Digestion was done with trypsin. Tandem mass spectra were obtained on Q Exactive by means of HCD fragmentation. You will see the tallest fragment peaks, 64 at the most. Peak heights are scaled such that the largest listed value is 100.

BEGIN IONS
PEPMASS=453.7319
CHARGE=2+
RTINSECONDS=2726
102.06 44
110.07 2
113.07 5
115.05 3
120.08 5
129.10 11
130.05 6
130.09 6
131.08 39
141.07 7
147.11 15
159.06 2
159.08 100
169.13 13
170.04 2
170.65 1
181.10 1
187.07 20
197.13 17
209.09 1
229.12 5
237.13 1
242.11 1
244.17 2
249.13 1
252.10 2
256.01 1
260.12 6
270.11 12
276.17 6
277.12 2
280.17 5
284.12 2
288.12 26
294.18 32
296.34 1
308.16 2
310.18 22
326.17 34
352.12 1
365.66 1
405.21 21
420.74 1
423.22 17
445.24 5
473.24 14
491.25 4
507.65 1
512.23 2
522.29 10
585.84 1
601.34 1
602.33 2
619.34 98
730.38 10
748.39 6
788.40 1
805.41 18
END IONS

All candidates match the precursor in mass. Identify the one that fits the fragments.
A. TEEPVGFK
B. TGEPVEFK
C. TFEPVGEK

The answer is B. How many b and y ions does each candidate match? 3 for A, 10 for B and 3 for C.

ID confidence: almost certain, 99%
What each peak is:
mz,ion
159.08,b2
619.34,y5
102.06,E immonium
131.08,a2
326.17,int. EPV
294.18,y2
288.12,b3
310.18,y5 2+
405.21,y3-H2O
187.07,int. GE
805.41,y7
423.22,y3
197.13,int. PV
147.11,y1
473.24,int. PVEF
169.13,int. PV-CO
270.11,b3-H2O
129.10,y1-H2O
730.38,y6-H2O
522.29,y4
141.07,b2-H2O
276.17,y2-H2O
748.39,y6
130.09,y1-NH3
260.12,a3
229.12,int. VE
120.08,F immonium
308.16,int. EPV-H2O
284.12,int. GEP
277.12,int. EF
601.34,y5-H2O
249.13,int. EF-CO